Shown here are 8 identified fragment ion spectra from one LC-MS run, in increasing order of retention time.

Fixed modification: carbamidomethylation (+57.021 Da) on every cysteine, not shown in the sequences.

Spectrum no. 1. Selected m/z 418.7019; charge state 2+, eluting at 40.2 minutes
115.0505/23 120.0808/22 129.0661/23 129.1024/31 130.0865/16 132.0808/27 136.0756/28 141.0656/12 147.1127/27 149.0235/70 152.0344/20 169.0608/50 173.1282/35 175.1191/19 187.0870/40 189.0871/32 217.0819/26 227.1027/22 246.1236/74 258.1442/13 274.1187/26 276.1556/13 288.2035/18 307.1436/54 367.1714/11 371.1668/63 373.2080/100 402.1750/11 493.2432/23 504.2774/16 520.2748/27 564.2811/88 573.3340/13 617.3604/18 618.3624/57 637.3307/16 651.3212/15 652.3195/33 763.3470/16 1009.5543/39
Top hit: GQMFPEK (confidence 0.99)
Error: -0.7 ppm
From protein: Dynein, axonemal, heavy chain 3, isoform D (Dnah3, Q9VZ77)
Residues the ladder does not order: G1-Q2
Fragment matches: 120.0808 [Imm-F] | 129.1024 [y1-H2O] | 130.0865 [y1-NH3] | 147.1127 [y1] | 169.0608 [b2-NH3] | 258.1442 [y2-H2O] | 276.1556 [y2] | 373.2080 [y3] | 520.2748 [y4] | 651.3212 [y5]

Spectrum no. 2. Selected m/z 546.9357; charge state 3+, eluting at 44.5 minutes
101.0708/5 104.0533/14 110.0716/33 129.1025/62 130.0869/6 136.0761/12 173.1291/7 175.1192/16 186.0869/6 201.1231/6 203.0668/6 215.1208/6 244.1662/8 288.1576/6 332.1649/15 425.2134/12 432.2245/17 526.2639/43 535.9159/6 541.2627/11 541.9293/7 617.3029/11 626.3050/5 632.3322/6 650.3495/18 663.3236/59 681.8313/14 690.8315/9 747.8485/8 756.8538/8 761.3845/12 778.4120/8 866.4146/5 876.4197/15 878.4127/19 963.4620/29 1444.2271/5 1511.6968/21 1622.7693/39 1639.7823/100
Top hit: KMESSLSNVHTSYR (confidence 0.90)
Error: +1.3 ppm
From protein: Male fertility factor kl5 (kl-5, Q5LJN5)
Residues the ladder does not order: K1-L6, N8-V9, S12-Y13
Fragment matches: 104.0533 [Imm-M] | 110.0716 [Imm-H] | 136.0761 [Imm-Y] | 173.1291 [SL-CO internal] | 175.1192 [y1] | 201.1231 [SL internal] | 288.1576 [SSL internal] | 332.1649 [y5 2+] | 425.2134 [y3] | 526.2639 [y4] | 541.2627 [prec-NH3 3+] | 617.3029 [y11-NH3 2+] | 663.3236 [y5] | 876.4197 [y7] | 963.4620 [y8]

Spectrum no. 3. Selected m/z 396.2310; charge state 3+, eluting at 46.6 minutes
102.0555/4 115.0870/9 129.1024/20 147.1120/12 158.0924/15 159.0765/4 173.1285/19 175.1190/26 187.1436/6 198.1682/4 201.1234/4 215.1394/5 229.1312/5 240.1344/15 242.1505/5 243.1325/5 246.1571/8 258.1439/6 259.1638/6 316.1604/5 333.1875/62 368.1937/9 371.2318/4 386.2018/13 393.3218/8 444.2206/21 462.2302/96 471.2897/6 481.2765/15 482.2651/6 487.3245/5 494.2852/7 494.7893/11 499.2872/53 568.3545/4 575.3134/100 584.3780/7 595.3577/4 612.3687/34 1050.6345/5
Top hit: KEQLIIESAR (confidence 0.99)
Error: -0.5 ppm
From protein: Dynein, axonemal, heavy chain 3, isoform D (Dnah3, Q9VZ77)
Residues the ladder does not order: K1-E2
Fragment matches: 102.0555 [Imm-E] | 158.0924 [y1-NH3] | 159.0765 [SA internal] | 175.1190 [y1] | 215.1394 [IE-CO internal] | 229.1312 [y2-NH3] | 240.1344 [b2-H2O] | 242.1505 [QL internal] | 243.1325 [IE internal] | 246.1571 [y2] | 258.1439 [b2] | 316.1604 [y3-NH3] | 333.1875 [y3] | 368.1937 [b3-H2O] | 386.2018 [b3] | 444.2206 [y4-H2O] | 462.2302 [y4] | 471.2897 [a4] | 481.2765 [b4-H2O] | 482.2651 [b4-NH3] | 499.2872 [b4] | 575.3134 [y5] | 584.3780 [a5] | 612.3687 [b5]

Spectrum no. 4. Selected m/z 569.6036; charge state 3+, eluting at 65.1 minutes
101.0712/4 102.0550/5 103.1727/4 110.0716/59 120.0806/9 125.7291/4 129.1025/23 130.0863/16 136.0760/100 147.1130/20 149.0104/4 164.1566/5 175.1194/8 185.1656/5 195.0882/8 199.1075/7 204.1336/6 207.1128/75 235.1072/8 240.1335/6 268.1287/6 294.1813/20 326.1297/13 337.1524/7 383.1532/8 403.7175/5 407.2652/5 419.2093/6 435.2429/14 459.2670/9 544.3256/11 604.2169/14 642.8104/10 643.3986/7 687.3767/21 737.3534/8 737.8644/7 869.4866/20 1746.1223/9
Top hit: AYMGHYDPEVHIFK (confidence 0.99)
Error: -1.9 ppm
From protein: Male fertility factor kl3 (kl-3, A8Y5B7)
Residues the ladder does not order: A1-Y2, M3-G4, H5-D7, P8-E9
Fragment matches: 102.0550 [Imm-E] | 110.0716 [Imm-H] | 120.0806 [Imm-F] | 129.1025 [y1-H2O] | 130.0863 [y1-NH3] | 136.0760 [Imm-Y] | 147.1130 [y1] | 195.0882 [GH internal] | 204.1336 [y3 2+] | 207.1128 [a2] | 235.1072 [b2] | 294.1813 [y2] | 326.1297 [MGH internal] | 407.2652 [y3] | 435.2429 [y7 2+] | 544.3256 [y4] | 642.8104 [y10 2+] | 643.3986 [y5] | 869.4866 [y7]

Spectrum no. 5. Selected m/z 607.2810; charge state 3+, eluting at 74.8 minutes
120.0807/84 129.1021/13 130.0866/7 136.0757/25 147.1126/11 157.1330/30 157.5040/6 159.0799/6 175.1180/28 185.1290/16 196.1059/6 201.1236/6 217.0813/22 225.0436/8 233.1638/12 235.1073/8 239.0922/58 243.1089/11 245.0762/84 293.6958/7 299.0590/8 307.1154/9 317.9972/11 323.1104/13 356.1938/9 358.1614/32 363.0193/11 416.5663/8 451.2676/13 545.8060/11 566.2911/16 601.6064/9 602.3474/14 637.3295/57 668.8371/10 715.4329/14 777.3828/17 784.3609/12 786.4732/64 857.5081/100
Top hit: NQLM(ox)TLDFGM(ox)ADYLR (confidence 0.99)
Error: -3.8 ppm
Residues the ladder does not order: N1-Q2, M4-G9, Y13-L14
Fragment matches: 120.0807 [Imm-F] | 136.0757 [Imm-Y] | 175.1180 [y1] | 243.1089 [b2] | 356.1938 [b3] | 451.2676 [y3] | 566.2911 [y4] | 601.6064 [prec-NH3 3+] | 637.3295 [y5] | 777.3828 [y7-CH4SO] | 784.3609 [y6]
Likely interfering peptide: DEIAALNEVLK/2 at m/z 607.84, with 147.1126 [y1] | 245.0762 [b2] | 358.1614 [b3] | 602.3474 [y5] | 715.4329 [y6] | 786.4732 [y7] | 857.5081 [y8]

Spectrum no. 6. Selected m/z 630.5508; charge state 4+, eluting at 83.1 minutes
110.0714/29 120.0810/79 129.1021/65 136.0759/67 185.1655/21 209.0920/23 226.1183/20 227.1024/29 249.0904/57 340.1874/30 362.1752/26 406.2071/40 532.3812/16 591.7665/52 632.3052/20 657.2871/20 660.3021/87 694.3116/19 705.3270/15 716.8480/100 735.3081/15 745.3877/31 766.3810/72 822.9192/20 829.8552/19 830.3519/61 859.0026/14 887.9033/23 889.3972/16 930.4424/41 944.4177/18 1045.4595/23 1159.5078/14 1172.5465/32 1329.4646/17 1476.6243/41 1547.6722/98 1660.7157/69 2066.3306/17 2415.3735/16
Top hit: NKYPELVQAYMHDVHEEFNR (confidence 0.99)
Error: +1.6 ppm
From protein: Dynein heavy chain at 62B (Dhc62B, Q7KVA7)
Residues the ladder does not order: N1-Y3, P4-E5, V7-Q8, V14-H15, E16-R20
Fragment matches: 110.0714 [Imm-H] | 120.0810 [Imm-F] | 136.0759 [Imm-Y] | 209.0920 [PE-H2O internal] | 226.1183 [b2-NH3] | 227.1024 [PE internal] | 340.1874 [PEL internal] | 406.2071 [b3] | 591.7665 [y9 2+] | 632.3052 [b5] | 657.2871 [y10 2+] | 694.3116 [y5] | 705.3270 [y17 3+] | 745.3877 [b6] | 829.8552 [y13-NH3 2+] | 887.9033 [y14 2+] | 930.4424 [y7] | 1045.4595 [y8] | 1476.6243 [y11] | 1547.6722 [y12]

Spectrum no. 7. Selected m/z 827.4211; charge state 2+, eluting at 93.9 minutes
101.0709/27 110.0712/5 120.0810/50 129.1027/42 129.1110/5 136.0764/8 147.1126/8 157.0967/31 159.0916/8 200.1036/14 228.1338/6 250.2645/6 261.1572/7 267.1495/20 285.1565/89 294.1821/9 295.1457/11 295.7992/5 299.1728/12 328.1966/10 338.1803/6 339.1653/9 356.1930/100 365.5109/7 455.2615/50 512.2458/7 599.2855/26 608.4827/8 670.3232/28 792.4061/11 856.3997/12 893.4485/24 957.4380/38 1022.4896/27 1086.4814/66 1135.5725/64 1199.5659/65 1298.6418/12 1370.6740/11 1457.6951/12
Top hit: GVQAVIETWASM(ox)AFK (confidence 0.99)
Error: +2.7 ppm
From protein: Dynein-1, subspecies f (Dhc98D, Q9VAV5)
Residues the ladder does not order: G1-V2, M12-A13
Fragment matches: 101.0709 [Imm-Q] | 120.0810 [Imm-F] | 129.1027 [a2] | 147.1126 [y1] | 157.0967 [b2] | 159.0916 [Imm-W] | 200.1036 [QA internal] | 228.1338 [VQ internal] | 267.1495 [b3-H2O] | 285.1565 [b3] | 294.1821 [y2] | 299.1728 [VQA internal] | 328.1966 [a4] | 338.1803 [b4-H2O] | 339.1653 [b4-NH3] | 356.1930 [b4] | 455.2615 [b5] | 512.2458 [y4] | 599.2855 [y5] | 670.3232 [y6] | 792.4061 [y7-CH4SO] | 856.3997 [y7] | 893.4485 [y8-CH4SO] | 957.4380 [y8] | 1022.4896 [y9-CH4SO] | 1086.4814 [y9] | 1135.5725 [y10-CH4SO] | 1199.5659 [y10] | 1298.6418 [y11]

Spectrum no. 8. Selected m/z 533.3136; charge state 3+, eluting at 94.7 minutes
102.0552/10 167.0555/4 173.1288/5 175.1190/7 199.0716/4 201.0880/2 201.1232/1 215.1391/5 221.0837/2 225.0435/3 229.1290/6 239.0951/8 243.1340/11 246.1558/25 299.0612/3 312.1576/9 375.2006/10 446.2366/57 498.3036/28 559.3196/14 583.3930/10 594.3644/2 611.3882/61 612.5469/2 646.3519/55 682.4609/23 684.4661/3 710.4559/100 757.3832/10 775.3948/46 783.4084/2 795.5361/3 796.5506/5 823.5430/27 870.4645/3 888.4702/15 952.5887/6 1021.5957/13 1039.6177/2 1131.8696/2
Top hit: RIVELVLESLAEAR (confidence 0.99)
Error: -0.6 ppm
From protein: Male fertility factor kl5 (kl-5, Q5LJN5)
Residues the ladder does not order: R1-E4
Fragment matches: 102.0552 [Imm-E] | 173.1288 [SL-CO internal] | 175.1190 [y1] | 201.0880 [AE internal] | 201.1232 [SL internal] | 215.1391 [EL-CO internal] | 229.1290 [y2-NH3] | 243.1340 [EL internal] | 246.1558 [y2] | 375.2006 [y3] | 446.2366 [y4] | 498.3036 [b4] | 559.3196 [y5] | 583.3930 [a5] | 594.3644 [b5-NH3] | 611.3882 [b5] | 646.3519 [y6] | 682.4609 [a6] | 710.4559 [b6] | 757.3832 [y7-H2O] | 775.3948 [y7] | 823.5430 [b7] | 870.4645 [y8-H2O] | 952.5887 [b8] | 1021.5957 [b9-H2O] | 1039.6177 [b9]

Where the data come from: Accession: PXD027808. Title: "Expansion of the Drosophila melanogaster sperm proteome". The sample derives from Drosophila melanogaster. Proteomic analysis of sperm isolated from seminal vesicles of Drosophila melanogaster males to expand the sperm proteome. Sperm came from 7-day-old virgin and mated males, about 300 males pooled per replicate, with two biological replicates per condition planned. Sample details: strain: w1118; material: sperm from seminal vesicles; time: 7 days old; medium: cornmeal medium. Cleavage enzyme: trypsin. Data were collected on Q Exactive.